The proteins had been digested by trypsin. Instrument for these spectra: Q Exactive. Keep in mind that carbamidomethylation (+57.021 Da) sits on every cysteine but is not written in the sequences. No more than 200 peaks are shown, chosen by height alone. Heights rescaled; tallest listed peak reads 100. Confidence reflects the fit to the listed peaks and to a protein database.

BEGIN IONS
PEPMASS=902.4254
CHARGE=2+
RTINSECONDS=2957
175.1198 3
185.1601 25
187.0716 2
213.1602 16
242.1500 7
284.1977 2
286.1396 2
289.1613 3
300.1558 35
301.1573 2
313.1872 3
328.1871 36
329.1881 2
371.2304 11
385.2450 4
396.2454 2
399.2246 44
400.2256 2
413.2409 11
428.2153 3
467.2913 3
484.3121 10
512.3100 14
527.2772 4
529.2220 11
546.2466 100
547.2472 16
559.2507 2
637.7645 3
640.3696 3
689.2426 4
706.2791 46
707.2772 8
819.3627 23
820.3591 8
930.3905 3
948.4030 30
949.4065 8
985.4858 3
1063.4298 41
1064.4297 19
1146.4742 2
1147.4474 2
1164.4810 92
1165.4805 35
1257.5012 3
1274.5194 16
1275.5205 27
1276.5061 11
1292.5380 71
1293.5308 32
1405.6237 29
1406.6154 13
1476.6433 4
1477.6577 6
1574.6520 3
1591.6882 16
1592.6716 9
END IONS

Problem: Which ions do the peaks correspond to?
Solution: y1 +R = 175.1198, y2 +N = 289.1613, y4 +PC = 546.2466, y5 +C = 706.2791, y6 +L = 819.3627, y7 +E = 948.4030, y8 +D = 1063.4298, y9 +T = 1164.4810, y10 +Q = 1292.5380, y11 +L = 1405.6237, y13 +DA = 1591.6882, b2 +VL = 213.1602, b3 +D = 328.1871, b4 +A = 399.2246, b5 +L = 512.3100, b6 +Q = 640.3696, b9 +TDE = 985.4858, y4-NH3 = 529.2220, y7-H2O = 930.3905, y9-H2O = 1146.4742, y9-NH3 = 1147.4474, y10-H2O = 1274.5194, y10-NH3 = 1275.5205, y10-H2O++ = 637.7645, y13-NH3 = 1574.6520, a4 = 371.2304, a5 = 484.3121, DA internal = 187.0716, LQ internal = 242.1500, LDA internal = 300.1558, ALQ internal = 313.1872, LDAL internal = 413.2409, DALQ internal = 428.2153, LDA internal 13C = 301.1573, b3 13C = 329.1881, b4 13C = 400.2256, y4 13C = 547.2472, y5 13C = 707.2772, y6 13C = 820.3591, y7 13C = 949.4065, y8 13C = 1064.4297, y9 13C = 1165.4805, y10 13C = 1293.5308, y11 13C = 1406.6154

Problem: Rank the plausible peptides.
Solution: VLDALQTDELCPCNR
Reliability: confident, 99%

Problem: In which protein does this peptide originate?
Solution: Alkyl hydroperoxide reductase C (ahpC, Q578J3), residues 160 to 174.